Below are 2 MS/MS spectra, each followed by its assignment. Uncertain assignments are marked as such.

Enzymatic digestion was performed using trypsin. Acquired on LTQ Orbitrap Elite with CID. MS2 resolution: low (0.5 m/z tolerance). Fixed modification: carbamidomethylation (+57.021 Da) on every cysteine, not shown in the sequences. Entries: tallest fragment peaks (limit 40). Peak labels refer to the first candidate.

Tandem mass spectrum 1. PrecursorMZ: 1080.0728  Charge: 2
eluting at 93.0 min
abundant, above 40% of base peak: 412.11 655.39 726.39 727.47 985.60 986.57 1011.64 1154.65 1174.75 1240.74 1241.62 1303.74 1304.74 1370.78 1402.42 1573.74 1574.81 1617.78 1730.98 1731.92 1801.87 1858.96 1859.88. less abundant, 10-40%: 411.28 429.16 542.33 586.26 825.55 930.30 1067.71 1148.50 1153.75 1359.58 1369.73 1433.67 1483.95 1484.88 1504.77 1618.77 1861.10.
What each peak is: b15 at 1730.98; y11 at 1303.74; y14 at 1573.74; b15 13C at 1731.92; y14 13C at 1574.81; y9 at 1011.64; y7 at 726.39; b16 13C at 1859.88; y11 13C at 1304.74; b16 at 1858.96; b9 at 985.60; y6 at 655.39; b14 at 1617.78; y10 at 1174.75; y8 at 825.55; b14 13C at 1618.77; b12 at 1433.67; y4-H2O at 411.28; y4 at 429.16; b5 at 586.26; b10 at 1148.50; y5 at 542.33; b13 at 1504.77
Best hit: MGK(ac)GK(ac)GNVEYWVALIQPGK
Reliability: 80%

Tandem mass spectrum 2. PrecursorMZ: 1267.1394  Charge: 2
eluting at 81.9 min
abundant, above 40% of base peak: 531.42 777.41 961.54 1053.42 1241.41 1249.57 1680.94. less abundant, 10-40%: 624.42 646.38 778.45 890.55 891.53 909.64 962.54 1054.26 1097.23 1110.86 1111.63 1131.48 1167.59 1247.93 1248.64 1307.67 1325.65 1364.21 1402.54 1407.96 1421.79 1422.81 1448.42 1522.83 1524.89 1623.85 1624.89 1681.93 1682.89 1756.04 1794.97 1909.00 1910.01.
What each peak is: y7 at 777.41; y16 at 1680.94; y9 at 961.54; y5 at 531.42; y8 at 890.55; b17 at 1756.04; y16 13C at 1681.93; y7 13C at 778.45; y13 at 1421.79; y18 at 1909.00; y9 13C at 962.54; y6 at 646.38; y18 13C at 1910.01; y15 at 1623.85; y14 at 1522.83; y12 at 1307.67; b9 at 909.64; b6 at 624.42
Best hit: GK(ac)IIGIDLGTTNSCVAIMDGTTPR as its M+1 isotope
Reliability: 98%
Modifications: acetylation on K2; Monoisotopic mass: 2531.2724 Da; Matched intensity: 51%; Order not fixed by the main ion series: G1-I6, D7-L8, S13-V15, G20-R24